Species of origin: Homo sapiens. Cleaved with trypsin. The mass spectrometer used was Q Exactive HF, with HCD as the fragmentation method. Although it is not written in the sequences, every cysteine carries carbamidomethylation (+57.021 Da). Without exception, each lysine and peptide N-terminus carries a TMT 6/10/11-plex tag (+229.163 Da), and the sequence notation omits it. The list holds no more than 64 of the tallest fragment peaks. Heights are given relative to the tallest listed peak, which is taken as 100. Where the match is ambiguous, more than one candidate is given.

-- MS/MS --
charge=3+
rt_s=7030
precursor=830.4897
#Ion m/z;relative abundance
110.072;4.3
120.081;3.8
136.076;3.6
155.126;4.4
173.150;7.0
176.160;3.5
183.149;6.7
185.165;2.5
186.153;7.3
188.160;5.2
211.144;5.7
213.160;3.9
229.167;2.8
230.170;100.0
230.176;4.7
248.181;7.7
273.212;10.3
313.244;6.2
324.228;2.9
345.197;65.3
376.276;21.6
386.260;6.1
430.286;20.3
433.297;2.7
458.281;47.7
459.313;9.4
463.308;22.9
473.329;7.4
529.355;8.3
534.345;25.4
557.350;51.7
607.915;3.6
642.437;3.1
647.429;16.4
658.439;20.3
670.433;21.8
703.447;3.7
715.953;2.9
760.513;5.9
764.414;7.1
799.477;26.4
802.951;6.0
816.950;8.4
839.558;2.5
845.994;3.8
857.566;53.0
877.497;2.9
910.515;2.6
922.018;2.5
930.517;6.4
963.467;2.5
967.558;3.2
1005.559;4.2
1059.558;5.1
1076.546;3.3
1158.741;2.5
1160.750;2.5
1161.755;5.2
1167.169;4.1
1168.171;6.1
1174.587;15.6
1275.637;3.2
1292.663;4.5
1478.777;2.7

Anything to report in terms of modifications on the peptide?
None.

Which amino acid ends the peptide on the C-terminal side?
K, lysine.

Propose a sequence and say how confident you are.
DIVIEMEDTKPLLASK
Estimated confidence: 99%

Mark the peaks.
230.170: intact tag; 345.197: b(1); 857.566: y(6); 557.350: b(3); 458.281: b(2); 799.477: b(5); 534.345: y(3); 463.308: y(2); 670.433: b(4); 376.276: y(1); 658.439: y(8)^2; 430.286: a(2); 647.429: y(4); 1174.587: b(8); 459.313: internal TK; 816.950: b(10)^2; 529.355: a(3); 183.149: internal PL-28; 930.517: b(6); 760.513: y(5); 211.144: internal PL; 1059.558: b(7); 1005.559: b(14)-17^2; 213.160: internal IV; 845.994: y(11)^2; 607.915: y(7)^2; 1275.637: b(9); 642.437: a(4); 324.228: internal PLL; 715.953: y(9)^2; 910.515: y(12)^2; 922.018: b(12)^2; 839.558: y(6)-18; 185.165: internal IV-28

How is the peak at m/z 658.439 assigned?
m/z 658.439 = y(8)^2; the last 8 residues (TKPLLASK), charge 2+.